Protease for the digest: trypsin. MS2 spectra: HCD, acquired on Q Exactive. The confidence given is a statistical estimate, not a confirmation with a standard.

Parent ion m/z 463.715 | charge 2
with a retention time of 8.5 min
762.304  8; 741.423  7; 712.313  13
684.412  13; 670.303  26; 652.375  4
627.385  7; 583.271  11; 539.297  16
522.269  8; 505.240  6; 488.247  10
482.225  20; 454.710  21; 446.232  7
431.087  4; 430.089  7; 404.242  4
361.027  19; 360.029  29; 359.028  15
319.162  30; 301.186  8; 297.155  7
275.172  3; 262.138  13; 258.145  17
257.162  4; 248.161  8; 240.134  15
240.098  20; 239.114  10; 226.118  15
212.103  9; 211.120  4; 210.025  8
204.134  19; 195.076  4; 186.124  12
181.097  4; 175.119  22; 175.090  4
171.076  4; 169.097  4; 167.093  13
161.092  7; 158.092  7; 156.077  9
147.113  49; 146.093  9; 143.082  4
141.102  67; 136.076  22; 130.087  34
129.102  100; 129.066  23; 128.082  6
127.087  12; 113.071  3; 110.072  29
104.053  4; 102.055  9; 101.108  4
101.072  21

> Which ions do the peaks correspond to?
y1 +K at 147.113; y2 +D at 262.138; y3 +G at 319.162; y4 +Y at 482.225; y5 +T at 583.271; y6 +S at 670.303; y1-H2O at 129.102; y1-NH3 at 130.087; b2-H2O at 239.114; b2-NH3 at 240.098; b7-H2O at 762.304; a1 at 101.072; prec-H2O++ at 454.710; imm. K at 101.108; imm. Y at 136.076

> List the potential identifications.
QQSTYGDK - 99%